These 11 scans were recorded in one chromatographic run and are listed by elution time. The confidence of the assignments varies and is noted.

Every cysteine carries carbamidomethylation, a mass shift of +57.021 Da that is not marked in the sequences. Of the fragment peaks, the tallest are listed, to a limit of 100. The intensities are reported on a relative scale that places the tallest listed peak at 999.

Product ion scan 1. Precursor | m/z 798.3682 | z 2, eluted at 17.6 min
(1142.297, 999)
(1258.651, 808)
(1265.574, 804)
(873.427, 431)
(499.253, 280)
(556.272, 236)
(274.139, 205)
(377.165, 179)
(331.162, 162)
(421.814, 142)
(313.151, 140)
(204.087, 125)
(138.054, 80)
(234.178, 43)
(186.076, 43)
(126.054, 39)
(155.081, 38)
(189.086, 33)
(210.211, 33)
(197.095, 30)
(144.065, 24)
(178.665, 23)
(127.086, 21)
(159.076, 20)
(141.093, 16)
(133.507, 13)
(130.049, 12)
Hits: no confident match
Precursor neutral mass: 1594.722 Da

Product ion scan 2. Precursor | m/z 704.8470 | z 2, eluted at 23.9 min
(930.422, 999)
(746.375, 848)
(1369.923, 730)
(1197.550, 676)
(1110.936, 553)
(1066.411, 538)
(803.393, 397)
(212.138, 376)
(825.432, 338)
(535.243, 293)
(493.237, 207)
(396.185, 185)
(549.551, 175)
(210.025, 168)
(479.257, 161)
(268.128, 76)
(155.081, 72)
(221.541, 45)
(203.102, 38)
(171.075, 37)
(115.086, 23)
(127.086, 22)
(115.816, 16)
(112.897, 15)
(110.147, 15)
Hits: unidentified
Precursor neutral mass: 1407.679 Da

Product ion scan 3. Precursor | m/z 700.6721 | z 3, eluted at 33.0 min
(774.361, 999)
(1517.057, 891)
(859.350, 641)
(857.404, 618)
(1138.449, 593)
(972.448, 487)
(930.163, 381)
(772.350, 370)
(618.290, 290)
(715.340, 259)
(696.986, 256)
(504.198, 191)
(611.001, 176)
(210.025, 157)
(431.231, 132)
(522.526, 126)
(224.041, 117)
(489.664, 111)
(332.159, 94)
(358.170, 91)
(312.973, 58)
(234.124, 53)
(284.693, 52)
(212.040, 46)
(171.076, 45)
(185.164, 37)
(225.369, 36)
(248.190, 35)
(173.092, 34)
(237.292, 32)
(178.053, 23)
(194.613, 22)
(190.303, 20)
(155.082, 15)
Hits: no confident match
Precursor neutral mass: 2098.994 Da

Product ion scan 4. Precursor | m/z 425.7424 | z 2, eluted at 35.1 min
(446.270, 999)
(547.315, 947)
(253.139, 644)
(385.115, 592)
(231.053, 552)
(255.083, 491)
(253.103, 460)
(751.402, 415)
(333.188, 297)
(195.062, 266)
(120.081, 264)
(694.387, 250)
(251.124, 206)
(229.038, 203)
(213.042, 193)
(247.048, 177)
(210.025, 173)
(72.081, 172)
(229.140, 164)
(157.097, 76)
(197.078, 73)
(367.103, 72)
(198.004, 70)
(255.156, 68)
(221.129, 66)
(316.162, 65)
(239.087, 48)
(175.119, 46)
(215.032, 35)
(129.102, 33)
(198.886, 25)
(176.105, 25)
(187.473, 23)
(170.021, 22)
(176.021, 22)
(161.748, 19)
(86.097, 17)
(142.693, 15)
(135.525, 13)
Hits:
1. VGFTLSAR 0.98
Protein match: Conserved secreted protein (CMN_01189, A0AAI8ZHM3); Precursor neutral mass: 849.470 Da
What each peak is: 72.081 Imm-V | 86.097 Imm-L/I | 120.081 Imm-F | 129.102 a2+ | 157.097 b2+ | 175.119 y1+ | 316.162 y3-NH3+ | 333.188 y3+ | 446.270 y4+ | 547.315 y5+ | 694.387 y6+ | 751.402 y7+

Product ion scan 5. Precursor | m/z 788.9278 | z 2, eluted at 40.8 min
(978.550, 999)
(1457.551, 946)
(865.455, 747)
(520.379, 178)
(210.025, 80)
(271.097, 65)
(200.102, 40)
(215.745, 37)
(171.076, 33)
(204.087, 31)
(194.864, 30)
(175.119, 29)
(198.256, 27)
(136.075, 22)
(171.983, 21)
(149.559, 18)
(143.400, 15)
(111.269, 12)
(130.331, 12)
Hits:
1. QATGAAVLSANYIAAR 0.55
Precursor neutral mass: 1575.841 Da
What each peak is: 136.075 Imm-Y | 175.119 y1+ | 200.102 b2+ | 865.455 y8+ | 978.550 y9+

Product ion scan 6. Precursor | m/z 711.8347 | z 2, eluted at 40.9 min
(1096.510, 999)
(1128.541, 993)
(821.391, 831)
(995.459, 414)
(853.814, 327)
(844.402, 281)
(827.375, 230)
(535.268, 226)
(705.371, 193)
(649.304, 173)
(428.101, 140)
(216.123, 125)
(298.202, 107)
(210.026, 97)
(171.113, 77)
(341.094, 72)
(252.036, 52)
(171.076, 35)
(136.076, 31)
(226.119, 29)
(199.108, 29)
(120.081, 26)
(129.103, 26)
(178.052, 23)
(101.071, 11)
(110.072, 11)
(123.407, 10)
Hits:
1. TPQTSSPFEWSR 0.65
Precursor neutral mass: 1421.655 Da
What each peak is: 101.071 Imm-Q | 120.081 Imm-F | 171.113 a2+ | 199.108 b2+ | 226.119 internal PQ | 821.391 y6+ | 995.459 y8+ | 1096.510 y9+

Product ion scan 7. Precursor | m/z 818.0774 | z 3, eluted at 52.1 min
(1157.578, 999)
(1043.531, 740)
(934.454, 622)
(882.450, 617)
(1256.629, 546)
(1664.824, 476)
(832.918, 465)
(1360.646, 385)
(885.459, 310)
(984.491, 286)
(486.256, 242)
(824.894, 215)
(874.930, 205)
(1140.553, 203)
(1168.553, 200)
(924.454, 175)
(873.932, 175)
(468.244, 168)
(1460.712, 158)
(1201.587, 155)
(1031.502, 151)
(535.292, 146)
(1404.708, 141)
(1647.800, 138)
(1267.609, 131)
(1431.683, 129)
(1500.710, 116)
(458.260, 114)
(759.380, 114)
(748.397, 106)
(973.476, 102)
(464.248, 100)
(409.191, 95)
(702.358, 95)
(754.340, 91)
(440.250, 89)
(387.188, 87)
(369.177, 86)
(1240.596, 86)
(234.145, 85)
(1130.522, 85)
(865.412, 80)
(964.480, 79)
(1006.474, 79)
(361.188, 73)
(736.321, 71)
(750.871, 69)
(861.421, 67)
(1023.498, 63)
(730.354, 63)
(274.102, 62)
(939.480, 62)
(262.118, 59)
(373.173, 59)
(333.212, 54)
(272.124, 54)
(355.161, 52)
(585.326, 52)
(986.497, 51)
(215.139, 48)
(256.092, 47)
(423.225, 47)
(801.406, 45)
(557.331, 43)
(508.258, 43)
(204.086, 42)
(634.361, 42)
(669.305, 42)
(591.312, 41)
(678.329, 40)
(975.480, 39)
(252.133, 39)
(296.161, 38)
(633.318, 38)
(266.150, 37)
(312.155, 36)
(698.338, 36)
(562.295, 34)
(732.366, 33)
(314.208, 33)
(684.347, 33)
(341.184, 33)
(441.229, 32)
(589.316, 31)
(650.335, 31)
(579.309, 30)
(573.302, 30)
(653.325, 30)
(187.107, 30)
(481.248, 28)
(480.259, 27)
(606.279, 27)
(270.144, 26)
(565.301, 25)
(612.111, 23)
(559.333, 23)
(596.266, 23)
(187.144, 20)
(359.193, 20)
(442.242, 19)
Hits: no confident match
Precursor neutral mass: 2451.210 Da

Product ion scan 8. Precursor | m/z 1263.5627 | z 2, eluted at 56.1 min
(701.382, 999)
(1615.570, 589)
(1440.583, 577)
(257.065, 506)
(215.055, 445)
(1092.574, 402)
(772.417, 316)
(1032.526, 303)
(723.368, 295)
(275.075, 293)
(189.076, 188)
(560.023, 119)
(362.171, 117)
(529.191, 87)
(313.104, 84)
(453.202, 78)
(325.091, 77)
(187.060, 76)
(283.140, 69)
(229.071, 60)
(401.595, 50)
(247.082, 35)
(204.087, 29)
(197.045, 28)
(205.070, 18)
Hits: unidentified
Precursor neutral mass: 2525.111 Da

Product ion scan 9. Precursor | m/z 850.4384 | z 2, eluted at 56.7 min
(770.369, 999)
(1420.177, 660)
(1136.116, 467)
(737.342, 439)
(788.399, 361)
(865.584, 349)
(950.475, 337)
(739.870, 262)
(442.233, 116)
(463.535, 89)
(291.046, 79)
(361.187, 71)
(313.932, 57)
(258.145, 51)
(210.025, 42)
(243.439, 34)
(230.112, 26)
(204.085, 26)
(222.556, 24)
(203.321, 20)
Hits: no reliable match
Precursor neutral mass: 1698.862 Da

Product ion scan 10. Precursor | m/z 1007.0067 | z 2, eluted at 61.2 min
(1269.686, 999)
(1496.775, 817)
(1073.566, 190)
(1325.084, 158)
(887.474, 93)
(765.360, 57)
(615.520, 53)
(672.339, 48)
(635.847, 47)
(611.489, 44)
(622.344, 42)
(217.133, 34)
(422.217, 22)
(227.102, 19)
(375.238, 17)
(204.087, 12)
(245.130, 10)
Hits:
1. SGEPFPEPVSVGYMYILK 0.60
Precursor neutral mass: 2011.999 Da
What each peak is: 217.133 internal PF-CO | 227.102 internal EP | 245.130 internal PF | 887.474 y7+ | 1073.566 y9+ | 1269.686 y11+

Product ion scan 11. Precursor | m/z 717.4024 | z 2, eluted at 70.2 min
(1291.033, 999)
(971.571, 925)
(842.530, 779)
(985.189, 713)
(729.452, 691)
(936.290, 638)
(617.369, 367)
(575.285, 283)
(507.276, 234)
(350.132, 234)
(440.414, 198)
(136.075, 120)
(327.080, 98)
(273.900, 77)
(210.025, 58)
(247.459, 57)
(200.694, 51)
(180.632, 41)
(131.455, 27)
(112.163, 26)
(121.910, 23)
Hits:
1. ADYLELISALVAR 0.25
Precursor neutral mass: 1432.790 Da
What each peak is: 136.075 Imm-Y | 350.132 b3+ | 729.452 y7+ | 842.530 y8+ | 971.571 y9+

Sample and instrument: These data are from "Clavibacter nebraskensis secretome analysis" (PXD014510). Sample origin: Clavibacter nebraskensis NCPPB 2581. Sample details: material: bacterial secretome; strain: DOAB232 (weakly aggressive); medium: tomato xylem sap (non-host). Protease: trypsin. Source instrument: Q Exactive.